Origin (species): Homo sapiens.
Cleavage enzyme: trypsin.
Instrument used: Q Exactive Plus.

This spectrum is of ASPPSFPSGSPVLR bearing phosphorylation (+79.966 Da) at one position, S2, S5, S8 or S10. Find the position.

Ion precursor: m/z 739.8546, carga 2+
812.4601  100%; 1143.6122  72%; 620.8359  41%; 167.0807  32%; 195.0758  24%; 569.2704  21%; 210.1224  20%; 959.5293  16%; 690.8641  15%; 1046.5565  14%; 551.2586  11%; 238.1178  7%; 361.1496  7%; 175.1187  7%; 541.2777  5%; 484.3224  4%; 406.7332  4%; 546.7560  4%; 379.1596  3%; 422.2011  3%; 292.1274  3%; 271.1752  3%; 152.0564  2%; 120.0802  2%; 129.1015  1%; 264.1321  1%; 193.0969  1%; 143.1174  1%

Position of the modification: S2. Written out: AS[+79.9663]PPSFPSGSPVLR. y12^2+ at 620.8359, y10 at 1046.5565 and y11 at 1143.6122: consistent with S2, not with S5. Modification at S2 explains y12^2+ at 620.8359, y8 at 812.4601 and y11 at 1143.6122; modification at S8 does not. Placement on S2 fits y12^2+ at 620.8359, y8 at 812.4601 and y11 at 1143.6122; placement on S10 does not.

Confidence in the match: near certain, 99%
Labelled peaks:
175.1187	y1
484.3224	y4
812.4601	y8
406.7332	y8^2+
959.5293	y9
1046.5565	y10
1143.6122	y11
620.8359	y12^2+
271.1752	y2-17
238.1178	b3-98
422.2011	b5-98
569.2704	b6-98
690.8641	precursor-98^2+
120.0802	imm F